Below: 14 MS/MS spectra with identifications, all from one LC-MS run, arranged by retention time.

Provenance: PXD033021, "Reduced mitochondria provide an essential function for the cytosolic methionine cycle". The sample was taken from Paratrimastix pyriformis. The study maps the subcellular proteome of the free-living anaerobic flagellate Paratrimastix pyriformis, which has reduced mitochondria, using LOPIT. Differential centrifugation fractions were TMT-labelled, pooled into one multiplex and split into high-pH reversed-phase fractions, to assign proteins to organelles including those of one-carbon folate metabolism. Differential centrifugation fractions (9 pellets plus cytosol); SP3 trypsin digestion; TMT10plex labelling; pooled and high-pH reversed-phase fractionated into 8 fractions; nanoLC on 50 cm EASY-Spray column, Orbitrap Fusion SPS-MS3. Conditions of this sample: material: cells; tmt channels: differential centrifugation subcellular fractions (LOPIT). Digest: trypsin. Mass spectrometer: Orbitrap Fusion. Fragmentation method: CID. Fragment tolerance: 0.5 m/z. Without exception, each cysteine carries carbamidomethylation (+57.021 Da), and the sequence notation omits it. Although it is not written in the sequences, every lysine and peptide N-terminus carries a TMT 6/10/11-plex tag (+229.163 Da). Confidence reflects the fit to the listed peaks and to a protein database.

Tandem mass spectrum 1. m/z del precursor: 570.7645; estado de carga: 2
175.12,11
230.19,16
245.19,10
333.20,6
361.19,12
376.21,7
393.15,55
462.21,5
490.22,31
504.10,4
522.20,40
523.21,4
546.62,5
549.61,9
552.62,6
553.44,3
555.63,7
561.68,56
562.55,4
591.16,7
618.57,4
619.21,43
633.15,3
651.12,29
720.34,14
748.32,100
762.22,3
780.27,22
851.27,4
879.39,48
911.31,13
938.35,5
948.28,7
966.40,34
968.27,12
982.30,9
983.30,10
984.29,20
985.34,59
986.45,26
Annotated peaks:
m/z 175.12: y1
m/z 393.15: y3
m/z 522.20: y4
m/z 651.12: y5
m/z 780.27: y6
m/z 361.19: b1
m/z 490.22: b2
m/z 619.21: b3
m/z 748.32: b4
m/z 879.39: b5
m/z 966.40: b6
m/z 245.19: y2-17
m/z 376.21: y3-17
m/z 504.10: y4-18
m/z 633.15: y5-18
m/z 762.22: y6-18
m/z 948.28: b6-18
m/z 333.20: a1
m/z 462.21: a2
m/z 591.16: a3
m/z 720.34: a4
m/z 851.27: a5
m/z 938.35: a6
m/z 561.68: parent-18^2
m/z 523.21: y4 M+1
Peptide: MEEEMSR
Confidence: near certain, 99%
Bond coverage: 6 of 6
Measured neutral mass: 1139.514 Da

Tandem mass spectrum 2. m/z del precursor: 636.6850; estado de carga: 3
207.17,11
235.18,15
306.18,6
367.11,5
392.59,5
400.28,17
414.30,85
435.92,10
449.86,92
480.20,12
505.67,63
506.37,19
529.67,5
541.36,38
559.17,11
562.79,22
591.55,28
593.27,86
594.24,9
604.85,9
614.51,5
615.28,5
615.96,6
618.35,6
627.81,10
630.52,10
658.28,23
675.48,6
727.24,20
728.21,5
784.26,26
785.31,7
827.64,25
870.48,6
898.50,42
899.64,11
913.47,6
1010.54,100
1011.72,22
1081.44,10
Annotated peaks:
m/z 559.17: y7
m/z 727.24: y9
m/z 784.26: y10
m/z 392.59: y10^2
m/z 913.47: y11
m/z 1010.54: y12
m/z 505.67: y12^2
m/z 1081.44: y13
m/z 541.36: y13^2
m/z 658.28: y15^2
m/z 367.11: b1
m/z 480.20: b2
m/z 593.27: b3
m/z 414.30: b5^2
m/z 898.50: b6
m/z 449.86: b6^2
m/z 562.79: b8^2
m/z 591.55: b9^2
m/z 675.48: b11^2
m/z 870.48: a6
m/z 594.24: b3 M+1
m/z 728.21: y9 M+1
m/z 785.31: y10 M+1
m/z 899.64: b6 M+1
m/z 1011.72: y12 M+1
Peptide: HLLPHAPEGPAGAAAGGR
Confidence: near certain, 99%
Bond coverage: 9 of 17
Measured neutral mass: 1907.033 Da

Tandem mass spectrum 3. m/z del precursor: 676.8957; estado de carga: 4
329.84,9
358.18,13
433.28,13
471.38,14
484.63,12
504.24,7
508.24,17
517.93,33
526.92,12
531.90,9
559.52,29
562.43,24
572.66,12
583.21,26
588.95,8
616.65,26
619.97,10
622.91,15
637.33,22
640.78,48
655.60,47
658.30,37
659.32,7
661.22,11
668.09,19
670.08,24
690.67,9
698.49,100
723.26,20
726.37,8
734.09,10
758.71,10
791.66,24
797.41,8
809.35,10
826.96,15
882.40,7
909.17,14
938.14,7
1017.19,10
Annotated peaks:
m/z 433.28: y2
m/z 504.24: y3
m/z 698.49: y10^2
m/z 734.09: y11^2
m/z 791.66: y12^2
m/z 826.96: y13^2
m/z 809.35: b7
m/z 562.43: b11^2
m/z 619.97: b12^2
m/z 655.60: b13^2
m/z 882.40: b15^2
m/z 1017.19: b18^2
m/z 358.18: y1-18
m/z 471.38: a3 or y8^2
Peptide: TPAAAPAATAADAPKPATPAAGK
Confidence: very likely, 90%
Bond coverage: 9 of 22
Measured neutral mass: 2703.554 Da

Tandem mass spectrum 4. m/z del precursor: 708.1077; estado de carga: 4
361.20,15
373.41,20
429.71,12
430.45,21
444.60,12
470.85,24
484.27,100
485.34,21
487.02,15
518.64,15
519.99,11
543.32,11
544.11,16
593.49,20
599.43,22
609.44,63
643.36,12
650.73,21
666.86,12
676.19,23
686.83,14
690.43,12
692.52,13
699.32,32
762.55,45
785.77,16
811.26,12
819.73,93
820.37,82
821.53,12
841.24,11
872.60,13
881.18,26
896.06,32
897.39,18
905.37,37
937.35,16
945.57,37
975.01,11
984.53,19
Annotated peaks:
m/z 896.06: y15^2
m/z 945.57: y16^2
m/z 897.39: b15^2
Peptide: VDPATQVVDVDRPATPCTVEQM(+15.99)R
Confidence: very likely, 90%
Bond coverage: 3 of 22
Measured neutral mass: 2828.402 Da

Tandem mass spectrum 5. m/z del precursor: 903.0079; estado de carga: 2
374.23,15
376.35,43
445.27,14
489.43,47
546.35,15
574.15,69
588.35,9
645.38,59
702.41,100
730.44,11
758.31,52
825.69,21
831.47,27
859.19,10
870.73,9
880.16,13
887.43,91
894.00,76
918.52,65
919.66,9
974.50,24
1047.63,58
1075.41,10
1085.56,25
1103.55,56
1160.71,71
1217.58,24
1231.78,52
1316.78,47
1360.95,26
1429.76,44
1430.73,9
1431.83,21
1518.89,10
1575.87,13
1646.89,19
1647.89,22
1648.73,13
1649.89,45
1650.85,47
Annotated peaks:
m/z 376.35: y1
m/z 489.43: y2
m/z 588.35: y3
m/z 702.41: y5
m/z 831.47: y6
m/z 918.52: y7
m/z 1047.63: y8
m/z 1160.71: y9
m/z 1231.78: y10
m/z 1360.95: y11
m/z 1431.83: y12
m/z 1518.89: y13
m/z 374.23: b2
m/z 445.27: b3
m/z 574.15: b4
m/z 758.31: b6
m/z 887.43: b7
m/z 974.50: b8
m/z 1103.55: b9
m/z 1217.58: b11
m/z 1316.78: b12
m/z 1429.76: b13
m/z 1085.56: b9-18
m/z 546.35: a4
m/z 730.44: a6
m/z 645.38: b5 or y4
m/z 894.00: parent-18^2
m/z 919.66: y7 M+1
m/z 1430.73: b13 M+1
Peptide: GSAEALESEGGVLK
Confidence: near certain, 99%
Bond coverage: 12 of 13
Measured neutral mass: 1804.001 Da

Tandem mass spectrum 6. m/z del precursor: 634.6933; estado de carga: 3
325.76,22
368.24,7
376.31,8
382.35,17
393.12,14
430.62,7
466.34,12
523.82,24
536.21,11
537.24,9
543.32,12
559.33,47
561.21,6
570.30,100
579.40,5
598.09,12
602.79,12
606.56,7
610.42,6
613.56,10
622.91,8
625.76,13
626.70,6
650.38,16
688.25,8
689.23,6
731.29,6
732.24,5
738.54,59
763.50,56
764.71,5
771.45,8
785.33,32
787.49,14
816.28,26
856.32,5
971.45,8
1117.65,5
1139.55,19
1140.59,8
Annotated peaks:
m/z 559.33: y5
m/z 688.25: y6
m/z 785.33: y7
m/z 393.12: y7^2
m/z 856.32: y8
m/z 971.45: y9
m/z 1139.55: y11
m/z 570.30: y11^2
m/z 579.40: b3
m/z 650.38: b4
m/z 325.76: b4^2
m/z 763.50: b5
m/z 382.35: b5^2
m/z 466.34: b7^2
m/z 523.82: b8^2
m/z 1117.65: b9
m/z 1140.59: y11 M+1
Peptide: HLVALPADAPEEAALR
Confidence: near certain, 99%
Bond coverage: 8 of 15
Measured neutral mass: 1901.058 Da

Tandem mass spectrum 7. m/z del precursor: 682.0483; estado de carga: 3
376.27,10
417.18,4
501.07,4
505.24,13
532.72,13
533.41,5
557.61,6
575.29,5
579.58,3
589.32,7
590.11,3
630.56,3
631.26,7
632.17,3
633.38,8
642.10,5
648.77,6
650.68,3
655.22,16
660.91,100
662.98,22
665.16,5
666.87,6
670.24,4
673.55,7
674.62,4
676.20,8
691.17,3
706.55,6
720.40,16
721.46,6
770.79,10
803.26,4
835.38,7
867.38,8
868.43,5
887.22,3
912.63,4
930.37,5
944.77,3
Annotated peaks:
m/z 376.27: y1
m/z 505.24: y2
m/z 633.38: y3
m/z 720.40: y4
m/z 867.38: y5
m/z 532.72: b7^2
m/z 589.32: b8^2
m/z 662.98: b9^2
m/z 706.55: b10^2
m/z 770.79: b11^2
m/z 721.46: y4 M+1
m/z 868.43: y5 M+1
Peptide: RPVTSFM(+15.99)IFSQEK
Confidence: near certain, 99%
Bond coverage: 6 of 12
Measured neutral mass: 2043.123 Da

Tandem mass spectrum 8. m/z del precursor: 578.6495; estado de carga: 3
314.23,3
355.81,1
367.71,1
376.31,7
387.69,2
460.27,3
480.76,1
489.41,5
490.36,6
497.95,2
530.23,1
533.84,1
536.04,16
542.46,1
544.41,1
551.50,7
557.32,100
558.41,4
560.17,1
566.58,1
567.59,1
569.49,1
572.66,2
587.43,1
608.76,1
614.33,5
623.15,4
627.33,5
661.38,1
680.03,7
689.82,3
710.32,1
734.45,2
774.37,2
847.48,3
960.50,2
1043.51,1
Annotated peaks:
m/z 376.31: y1
m/z 490.36: y2
m/z 627.33: y3
m/z 314.23: y3^2
m/z 387.69: y4^2
m/z 734.45: b4
m/z 847.48: b5
m/z 623.15: b8^2
m/z 680.03: b9^2
Peptide: DLEM(+15.99)LLM(+15.99)HNK
Confidence: near certain, 99%
Bond coverage: 6 of 9
Measured neutral mass: 1732.927 Da

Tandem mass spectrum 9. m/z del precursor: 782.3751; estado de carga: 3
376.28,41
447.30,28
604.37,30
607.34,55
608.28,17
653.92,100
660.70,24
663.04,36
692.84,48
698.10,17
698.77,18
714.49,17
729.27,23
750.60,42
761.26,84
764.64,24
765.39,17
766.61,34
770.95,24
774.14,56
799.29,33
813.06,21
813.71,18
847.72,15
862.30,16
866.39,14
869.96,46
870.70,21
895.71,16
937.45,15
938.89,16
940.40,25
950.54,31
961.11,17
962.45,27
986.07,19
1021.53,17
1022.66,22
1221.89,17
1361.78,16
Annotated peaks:
m/z 376.28: y1
m/z 447.30: y2
m/z 607.34: y3
m/z 950.54: y6
m/z 1021.53: y7
m/z 663.04: b9^2
m/z 698.77: b10^2
m/z 813.71: b12^2
m/z 869.96: b13^2
m/z 604.37: b8-18^2
m/z 653.92: b9-18^2
m/z 608.28: y3 M+1
Peptide: ECDTLM(+15.99)ETVADDLCAK
Confidence: very likely, 90%
Bond coverage: 6 of 15
Measured neutral mass: 2344.103 Da

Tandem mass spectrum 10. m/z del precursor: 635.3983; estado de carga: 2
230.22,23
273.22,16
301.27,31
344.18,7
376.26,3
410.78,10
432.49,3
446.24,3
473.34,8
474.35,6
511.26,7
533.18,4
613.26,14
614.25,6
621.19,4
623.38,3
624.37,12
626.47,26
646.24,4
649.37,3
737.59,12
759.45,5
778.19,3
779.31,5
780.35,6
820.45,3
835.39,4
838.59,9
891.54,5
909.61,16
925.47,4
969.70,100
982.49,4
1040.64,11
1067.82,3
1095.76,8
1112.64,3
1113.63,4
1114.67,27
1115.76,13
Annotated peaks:
m/z 432.49: y3
m/z 533.18: y4
m/z 646.24: y5
m/z 759.45: y6
m/z 969.70: y8
m/z 301.27: b1
m/z 511.26: b3
m/z 624.37: b4
m/z 737.59: b5
m/z 838.59: b6
m/z 909.61: b7
m/z 1095.76: b8
m/z 344.18: y2-17
m/z 820.45: b6-18
m/z 891.54: b7-18
m/z 273.22: a1
m/z 626.47: parent-18^2
Peptide: APLLLTAWR
Confidence: near certain, 99%
Bond coverage: 7 of 8
Measured neutral mass: 1268.782 Da

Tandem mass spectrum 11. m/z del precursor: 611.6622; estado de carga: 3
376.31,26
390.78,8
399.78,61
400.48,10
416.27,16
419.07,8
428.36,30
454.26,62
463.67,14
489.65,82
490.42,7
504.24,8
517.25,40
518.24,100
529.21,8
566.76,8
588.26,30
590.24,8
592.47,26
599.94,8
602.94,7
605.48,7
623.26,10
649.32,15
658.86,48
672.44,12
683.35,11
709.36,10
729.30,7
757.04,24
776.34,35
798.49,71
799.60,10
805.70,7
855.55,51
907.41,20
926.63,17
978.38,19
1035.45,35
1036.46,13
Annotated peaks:
m/z 416.27: y3
m/z 517.25: y4
m/z 588.26: y5
m/z 798.49: y7
m/z 399.78: y7^2
m/z 855.55: y8
m/z 428.36: y8^2
m/z 926.63: y9
m/z 463.67: y9^2
m/z 529.21: y10^2
m/z 590.24: b4
m/z 776.34: b5
m/z 907.41: b6
m/z 978.38: b7
m/z 489.65: b7^2
m/z 1035.45: b8
m/z 518.24: b8^2
m/z 566.76: b9^2
m/z 623.26: b10^2
m/z 658.86: b11^2
m/z 709.36: b12^2
m/z 683.35: y6-18
m/z 390.78: y7-18^2
m/z 757.04: b13-18^2
m/z 799.60: y7 M+1
m/z 1036.46: b8 M+1
Peptide: GMATWMAGPIATIQR
Confidence: near certain, 99%
Bond coverage: 9 of 14
Measured neutral mass: 1831.965 Da

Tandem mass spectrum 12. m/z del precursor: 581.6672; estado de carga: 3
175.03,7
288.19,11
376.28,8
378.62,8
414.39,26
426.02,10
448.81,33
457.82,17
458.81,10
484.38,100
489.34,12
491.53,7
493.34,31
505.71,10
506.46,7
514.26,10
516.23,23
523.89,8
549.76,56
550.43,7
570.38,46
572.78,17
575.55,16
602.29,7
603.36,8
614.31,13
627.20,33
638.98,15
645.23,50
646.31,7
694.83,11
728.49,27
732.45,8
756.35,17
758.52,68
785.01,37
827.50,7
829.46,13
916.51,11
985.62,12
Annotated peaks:
m/z 175.03: y1
m/z 288.19: y2
m/z 516.23: y4
m/z 645.23: y5
m/z 758.52: y6
m/z 829.46: y7
m/z 916.51: y8
m/z 514.26: b3
m/z 627.20: b4
m/z 756.35: b5
m/z 827.50: b6
m/z 414.39: b6^2
m/z 457.82: b7^2
m/z 985.62: b8
m/z 493.34: b8^2
m/z 549.76: b9^2
m/z 614.31: b10^2
m/z 785.01: b13^2
m/z 448.81: b7-18^2
m/z 484.38: b8-18^2
m/z 728.49: b12^2 or a5
m/z 646.31: y5 M+1
Peptide: QGVIEASAIEDILR
Confidence: near certain, 99%
Bond coverage: 10 of 13
Measured neutral mass: 1741.980 Da

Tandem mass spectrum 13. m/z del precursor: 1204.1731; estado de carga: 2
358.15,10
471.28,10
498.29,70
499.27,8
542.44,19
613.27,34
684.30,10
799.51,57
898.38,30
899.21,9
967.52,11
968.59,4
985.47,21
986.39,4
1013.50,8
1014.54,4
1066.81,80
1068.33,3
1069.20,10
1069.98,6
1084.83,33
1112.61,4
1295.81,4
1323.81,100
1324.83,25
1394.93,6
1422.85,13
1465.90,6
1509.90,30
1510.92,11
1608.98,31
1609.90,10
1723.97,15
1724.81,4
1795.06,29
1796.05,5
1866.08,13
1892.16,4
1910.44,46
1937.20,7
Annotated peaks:
m/z 498.29: y4
m/z 1013.50: y9
m/z 1112.61: y10
m/z 1323.81: y12
m/z 1422.85: y13
m/z 1509.90: y14
m/z 1608.98: y15
m/z 1723.97: y16
m/z 1866.08: y18
m/z 1937.20: y19
m/z 358.15: b1
m/z 471.28: b2
m/z 542.44: b3
m/z 684.30: b5
m/z 799.51: b6
m/z 985.47: b8
m/z 1084.83: b9
m/z 1295.81: b11
m/z 1394.93: b12
m/z 1465.90: b13
m/z 967.52: b8-18
m/z 1066.81: b9-18
m/z 1892.16: b17-18
m/z 613.27: y5 or b4
m/z 898.38: b7 or y17^2
m/z 1795.06: y17 or b16
m/z 499.27: y4 M+1
m/z 986.39: b8 M+1
m/z 1014.54: y9 M+1
m/z 1324.83: y12 M+1
m/z 1510.92: y14 M+1
m/z 1609.90: y15 M+1
m/z 1724.81: y16 M+1
Peptide: QLAAADVSVPNVATLDDPIIR
Confidence: near certain, 99%
Bond coverage: 12 of 20
Measured neutral mass: 2406.332 Da

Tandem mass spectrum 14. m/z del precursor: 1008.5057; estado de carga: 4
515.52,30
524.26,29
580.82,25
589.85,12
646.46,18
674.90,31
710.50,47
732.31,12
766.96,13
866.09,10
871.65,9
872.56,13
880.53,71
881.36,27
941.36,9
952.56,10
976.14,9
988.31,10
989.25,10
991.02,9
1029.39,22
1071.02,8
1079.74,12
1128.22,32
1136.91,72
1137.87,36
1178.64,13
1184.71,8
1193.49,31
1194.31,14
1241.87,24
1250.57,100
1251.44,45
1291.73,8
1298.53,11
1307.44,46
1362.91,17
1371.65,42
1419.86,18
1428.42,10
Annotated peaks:
m/z 1029.39: y18^2
m/z 1136.91: y20^2
m/z 1193.49: y21^2
m/z 1250.57: y22^2
m/z 732.31: b5
m/z 1178.64: b9
m/z 589.85: b9^2
m/z 1291.73: b10
m/z 646.46: b10^2
m/z 1419.86: b12
m/z 710.50: b12^2
m/z 766.96: b13^2
m/z 880.53: b15^2
m/z 988.31: b17^2
m/z 871.65: y7 or y23^3
m/z 1079.74: y9 or y19^2
Peptide: GACTLNNSMLGAININTCQAATAEVFAHMNIPQIR
Confidence: very likely, 90%
Bond coverage: 8 of 34
Measured neutral mass: 4029.994 Da